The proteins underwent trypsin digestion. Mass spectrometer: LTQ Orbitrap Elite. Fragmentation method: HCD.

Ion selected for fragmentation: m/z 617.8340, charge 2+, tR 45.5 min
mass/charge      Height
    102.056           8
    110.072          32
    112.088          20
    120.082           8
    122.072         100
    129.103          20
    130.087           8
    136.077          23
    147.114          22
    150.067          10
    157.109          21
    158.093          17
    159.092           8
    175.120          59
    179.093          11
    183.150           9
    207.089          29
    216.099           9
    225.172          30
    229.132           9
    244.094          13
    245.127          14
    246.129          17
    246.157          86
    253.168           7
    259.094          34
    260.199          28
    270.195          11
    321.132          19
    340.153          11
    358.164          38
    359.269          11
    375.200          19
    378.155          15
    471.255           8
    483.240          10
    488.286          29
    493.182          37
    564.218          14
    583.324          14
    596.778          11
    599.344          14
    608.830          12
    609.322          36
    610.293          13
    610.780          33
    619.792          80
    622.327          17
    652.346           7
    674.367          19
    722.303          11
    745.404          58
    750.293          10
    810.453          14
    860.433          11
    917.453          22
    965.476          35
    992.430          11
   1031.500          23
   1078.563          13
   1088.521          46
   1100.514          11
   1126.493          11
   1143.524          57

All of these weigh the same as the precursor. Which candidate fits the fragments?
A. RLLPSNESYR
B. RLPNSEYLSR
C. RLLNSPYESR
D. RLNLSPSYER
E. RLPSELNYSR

E, peptide RLPSELNYSR. Counting the matched b and y ions gives 6 for A, 6 for B, 5 for C, 5 for D and 8 for E.

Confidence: 99%
Peak labels: 102.06 (Imm-E) | 112.09 (Imm-R-NH3) | 136.08 (Imm-Y) | 157.11 (y1-H2O) | 158.09 (y1-NH3) | 175.12 (y1) | 245.13 (y2-NH3) | 253.17 (b2-NH3) | 270.20 (b2) | 483.24 (y8^2) | 583.32 (b5) | 608.83 (prec-H2O^2) | 609.32 (prec-NH3^2) | 652.35 (y5) | 810.45 (b7) | 965.48 (y8) | 1078.56 (y9)